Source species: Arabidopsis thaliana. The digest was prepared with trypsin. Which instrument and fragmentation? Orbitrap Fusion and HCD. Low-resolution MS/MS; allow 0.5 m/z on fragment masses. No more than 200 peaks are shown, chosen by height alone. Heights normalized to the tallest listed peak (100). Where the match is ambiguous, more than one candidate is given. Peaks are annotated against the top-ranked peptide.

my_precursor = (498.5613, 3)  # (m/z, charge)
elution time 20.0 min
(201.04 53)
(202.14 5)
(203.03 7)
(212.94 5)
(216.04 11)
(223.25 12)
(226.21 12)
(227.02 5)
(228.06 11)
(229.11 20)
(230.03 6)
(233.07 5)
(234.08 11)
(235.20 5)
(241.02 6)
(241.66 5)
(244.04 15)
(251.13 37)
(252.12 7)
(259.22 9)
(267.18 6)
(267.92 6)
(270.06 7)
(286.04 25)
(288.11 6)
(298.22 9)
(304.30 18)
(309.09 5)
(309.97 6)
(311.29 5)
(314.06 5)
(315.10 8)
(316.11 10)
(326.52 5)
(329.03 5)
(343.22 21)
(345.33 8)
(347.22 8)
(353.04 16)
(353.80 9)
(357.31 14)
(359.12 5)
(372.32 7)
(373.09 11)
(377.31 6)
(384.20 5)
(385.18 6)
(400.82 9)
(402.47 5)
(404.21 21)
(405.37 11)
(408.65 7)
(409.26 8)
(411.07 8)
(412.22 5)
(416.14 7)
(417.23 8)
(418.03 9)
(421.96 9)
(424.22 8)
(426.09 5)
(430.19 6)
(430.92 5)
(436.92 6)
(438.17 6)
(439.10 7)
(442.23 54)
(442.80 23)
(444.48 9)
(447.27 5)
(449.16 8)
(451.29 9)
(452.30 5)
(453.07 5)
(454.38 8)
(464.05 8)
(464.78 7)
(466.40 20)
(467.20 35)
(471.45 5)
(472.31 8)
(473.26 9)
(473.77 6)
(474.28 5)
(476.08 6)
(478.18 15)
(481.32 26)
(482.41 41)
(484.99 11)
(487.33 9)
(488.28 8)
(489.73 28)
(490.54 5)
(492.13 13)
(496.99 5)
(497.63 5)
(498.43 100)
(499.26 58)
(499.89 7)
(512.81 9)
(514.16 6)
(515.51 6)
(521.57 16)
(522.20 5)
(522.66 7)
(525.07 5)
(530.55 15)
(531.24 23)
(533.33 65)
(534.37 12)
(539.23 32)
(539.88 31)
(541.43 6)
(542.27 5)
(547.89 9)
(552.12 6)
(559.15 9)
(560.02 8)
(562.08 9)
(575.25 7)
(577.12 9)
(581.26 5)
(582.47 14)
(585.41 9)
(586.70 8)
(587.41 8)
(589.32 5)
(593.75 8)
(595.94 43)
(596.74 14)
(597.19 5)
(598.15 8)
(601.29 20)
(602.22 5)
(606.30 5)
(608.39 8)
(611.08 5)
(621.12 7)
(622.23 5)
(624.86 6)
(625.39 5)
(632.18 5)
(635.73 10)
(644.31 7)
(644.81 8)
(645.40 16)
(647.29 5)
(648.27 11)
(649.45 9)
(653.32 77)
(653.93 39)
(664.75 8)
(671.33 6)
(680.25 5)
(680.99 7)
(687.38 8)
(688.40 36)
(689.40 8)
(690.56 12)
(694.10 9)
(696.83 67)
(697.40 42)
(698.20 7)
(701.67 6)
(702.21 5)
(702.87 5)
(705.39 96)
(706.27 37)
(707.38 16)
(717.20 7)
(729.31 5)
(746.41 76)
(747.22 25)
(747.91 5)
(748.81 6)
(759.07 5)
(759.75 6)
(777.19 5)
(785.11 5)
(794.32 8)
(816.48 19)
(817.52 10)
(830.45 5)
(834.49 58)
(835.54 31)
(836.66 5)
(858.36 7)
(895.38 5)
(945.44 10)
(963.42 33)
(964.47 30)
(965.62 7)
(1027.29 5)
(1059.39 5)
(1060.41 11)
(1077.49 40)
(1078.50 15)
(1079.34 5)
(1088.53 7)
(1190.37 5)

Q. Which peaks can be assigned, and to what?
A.
mz,ion
705.39,y6+
653.32,y11++
696.83,y12++
533.33,y4+
834.49,y7+
595.94,y10++
482.41,y8++
1077.49,y9+
706.27,y6+ isotope
963.42,y8+
539.23,y9++
835.54,y7+ isotope
481.32,b9++
531.24,b5+
404.21,y3+
1078.50,y9+ isotope
534.37,y4+ isotope
648.27,y5+
417.23,b4+

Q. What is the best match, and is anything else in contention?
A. TSDLNEEGDERTK [99%]

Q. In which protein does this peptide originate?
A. 14-3-3-like protein GF14 epsilon (GRF10, P48347), residues 233 to 245; number of other genes with the same peptide: 2.

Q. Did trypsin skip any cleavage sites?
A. The missed-cleavage count is 1, with no cut after R11.

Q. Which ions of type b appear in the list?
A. b4, b5 and b9.

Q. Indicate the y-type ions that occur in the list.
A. y3, y4, y5, y6, y7, y8, y9, y10, y11 and y12.